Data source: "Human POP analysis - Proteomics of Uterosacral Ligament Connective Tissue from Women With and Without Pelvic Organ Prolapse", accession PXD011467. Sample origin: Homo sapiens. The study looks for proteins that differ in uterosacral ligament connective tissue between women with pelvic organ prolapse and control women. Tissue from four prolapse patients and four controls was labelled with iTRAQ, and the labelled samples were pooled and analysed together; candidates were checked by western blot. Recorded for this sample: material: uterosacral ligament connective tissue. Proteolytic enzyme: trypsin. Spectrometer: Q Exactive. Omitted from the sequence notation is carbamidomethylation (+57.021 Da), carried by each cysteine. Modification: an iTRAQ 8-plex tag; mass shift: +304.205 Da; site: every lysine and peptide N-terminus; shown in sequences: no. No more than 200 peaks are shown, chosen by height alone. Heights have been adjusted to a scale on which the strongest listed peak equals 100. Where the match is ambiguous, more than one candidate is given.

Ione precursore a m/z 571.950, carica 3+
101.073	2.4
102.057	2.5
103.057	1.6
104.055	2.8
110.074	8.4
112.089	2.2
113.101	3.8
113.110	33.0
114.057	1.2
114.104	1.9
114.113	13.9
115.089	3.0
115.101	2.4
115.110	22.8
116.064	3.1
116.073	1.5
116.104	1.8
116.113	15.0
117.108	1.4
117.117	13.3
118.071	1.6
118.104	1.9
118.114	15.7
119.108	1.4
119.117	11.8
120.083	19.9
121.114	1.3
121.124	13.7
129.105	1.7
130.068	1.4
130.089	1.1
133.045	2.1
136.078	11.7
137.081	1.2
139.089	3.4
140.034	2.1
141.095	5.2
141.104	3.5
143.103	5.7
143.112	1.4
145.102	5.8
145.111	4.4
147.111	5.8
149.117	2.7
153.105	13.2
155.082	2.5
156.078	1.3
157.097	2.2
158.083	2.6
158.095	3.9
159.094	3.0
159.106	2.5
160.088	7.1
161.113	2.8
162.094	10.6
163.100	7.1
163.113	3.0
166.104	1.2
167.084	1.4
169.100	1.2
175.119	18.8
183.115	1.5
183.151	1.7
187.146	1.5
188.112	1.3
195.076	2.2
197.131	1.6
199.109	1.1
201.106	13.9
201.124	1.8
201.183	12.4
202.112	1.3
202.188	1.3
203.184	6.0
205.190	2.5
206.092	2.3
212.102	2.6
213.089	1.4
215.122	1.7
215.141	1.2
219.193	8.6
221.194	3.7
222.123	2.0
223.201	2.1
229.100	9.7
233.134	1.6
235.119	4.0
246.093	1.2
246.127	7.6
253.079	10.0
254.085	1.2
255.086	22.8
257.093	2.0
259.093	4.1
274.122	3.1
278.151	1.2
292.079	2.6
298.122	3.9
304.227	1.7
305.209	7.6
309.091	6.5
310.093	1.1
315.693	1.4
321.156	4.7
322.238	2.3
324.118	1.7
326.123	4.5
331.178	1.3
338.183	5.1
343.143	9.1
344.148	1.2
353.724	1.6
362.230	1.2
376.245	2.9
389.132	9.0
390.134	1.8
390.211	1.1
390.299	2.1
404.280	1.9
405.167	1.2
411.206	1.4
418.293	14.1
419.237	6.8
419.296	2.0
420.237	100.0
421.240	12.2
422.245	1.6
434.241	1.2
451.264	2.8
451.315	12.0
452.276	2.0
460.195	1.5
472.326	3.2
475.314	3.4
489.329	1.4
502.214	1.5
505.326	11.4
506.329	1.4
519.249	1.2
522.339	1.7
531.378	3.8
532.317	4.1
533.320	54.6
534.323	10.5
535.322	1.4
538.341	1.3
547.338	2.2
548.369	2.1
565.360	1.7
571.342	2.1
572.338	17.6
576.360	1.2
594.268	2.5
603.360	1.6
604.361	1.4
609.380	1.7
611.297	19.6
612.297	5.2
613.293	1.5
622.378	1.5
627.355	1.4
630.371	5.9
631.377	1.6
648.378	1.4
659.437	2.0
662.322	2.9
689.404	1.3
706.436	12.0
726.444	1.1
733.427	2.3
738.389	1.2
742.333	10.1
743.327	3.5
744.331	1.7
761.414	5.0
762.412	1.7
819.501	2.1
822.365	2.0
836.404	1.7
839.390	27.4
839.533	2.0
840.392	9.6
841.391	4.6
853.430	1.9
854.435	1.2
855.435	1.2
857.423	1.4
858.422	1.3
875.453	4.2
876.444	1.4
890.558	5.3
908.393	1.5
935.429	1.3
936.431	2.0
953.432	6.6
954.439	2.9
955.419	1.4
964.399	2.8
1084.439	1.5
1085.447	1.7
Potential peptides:
* DIPMNPMCIYR	99%
PTMs: only the fixed ones
Theoretical neutral mass: 1712.8355 Da
Source protein: Antithrombin-III (SERPINC1, P01008)
Location: 46-56
Marked peaks: 104.055: M immonium; 113.110: tag reporter; 114.104: tag reporter; 114.113: tag reporter; 115.110: tag reporter; 116.104: tag reporter; 116.113: tag reporter; 117.108: tag reporter; 117.117: tag reporter; 118.104: tag reporter; 118.114: tag reporter; 119.108: tag reporter; 119.117: tag reporter; 121.114: tag reporter; 136.078: Y immonium; 137.081: Y immonium 13C; 158.095: y(1)-NH3; 175.119: y(1); 201.106: internal-PM-CO; 202.112: internal-PM-CO 13C; 212.102: internal-NP; 229.100: internal-PM; 246.127: internal-CI-CO; 274.122: internal-CI; 292.079: internal-MC; 305.209: cleaved tag; 321.156: y(2)-NH3; 338.183: y(2); 343.143: internal-PMN; 344.148: internal-PMN 13C; 389.132: internal-PMC; 390.134: internal-PMC 13C; 420.237: b(1); 421.240: b(1) 13C; 422.245: b(1) 13C2; 434.241: y(3)-NH3; 451.264: y(3); 502.214: internal-PMCI; 505.326: a(2); 506.329: a(2) 13C; 533.320: b(2); 534.323: b(2) 13C; 535.322: b(2) 13C2; 594.268: y(4)-NH3; 611.297: y(4); 612.297: y(4) 13C; 630.371: b(3); 631.377: b(3) 13C; 742.333: y(5); 761.414: b(4); 762.412: b(4) 13C; 822.365: y(6)-NH3; 839.390: y(6); 840.392: y(6) 13C; 841.391: y(6) 13C2; 857.423: prec++; 875.453: b(5); 953.432: y(7); 954.439: y(7) 13C